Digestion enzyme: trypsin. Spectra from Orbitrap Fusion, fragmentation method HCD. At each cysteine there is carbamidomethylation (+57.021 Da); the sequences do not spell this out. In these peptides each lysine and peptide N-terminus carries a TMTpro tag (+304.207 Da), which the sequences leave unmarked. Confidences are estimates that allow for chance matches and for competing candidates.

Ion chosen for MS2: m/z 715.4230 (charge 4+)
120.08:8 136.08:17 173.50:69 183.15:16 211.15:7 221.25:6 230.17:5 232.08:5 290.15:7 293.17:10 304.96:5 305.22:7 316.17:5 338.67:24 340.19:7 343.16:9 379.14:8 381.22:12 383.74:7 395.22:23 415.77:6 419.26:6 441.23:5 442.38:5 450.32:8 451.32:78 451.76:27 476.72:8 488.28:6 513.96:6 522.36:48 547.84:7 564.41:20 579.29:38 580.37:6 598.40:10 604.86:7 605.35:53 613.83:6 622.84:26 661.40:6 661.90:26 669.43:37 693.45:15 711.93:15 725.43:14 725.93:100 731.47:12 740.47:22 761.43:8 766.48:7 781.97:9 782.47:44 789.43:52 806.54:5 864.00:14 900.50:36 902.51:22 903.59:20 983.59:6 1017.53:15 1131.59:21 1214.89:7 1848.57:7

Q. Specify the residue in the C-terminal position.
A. Lysine, i.e. K.

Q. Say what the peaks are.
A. 136.08 Y immonium, 305.22 intact tag, 340.19 int. PLE, 441.23 int. TPLE, 451.32 y1, 547.84 b4++, 564.41 y2, 605.35 b5++, 661.90 b6++, 693.45 y3, 725.93 b7++, 782.47 b8++, 806.54 y4, 864.00 b9++, 903.59 y5

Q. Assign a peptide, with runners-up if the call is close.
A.
1. KLDEDLQLYQTPLELK [near certain, 99%]
Likely co-fragmented peptide: NCPLIDNICAFAK [z=3] - 522.36 y2, 579.29 b2, 669.43 y3, 740.47 y4, 789.43 b4, 900.50 y5, 902.51 b5, 1017.53 b6, 1131.59 b7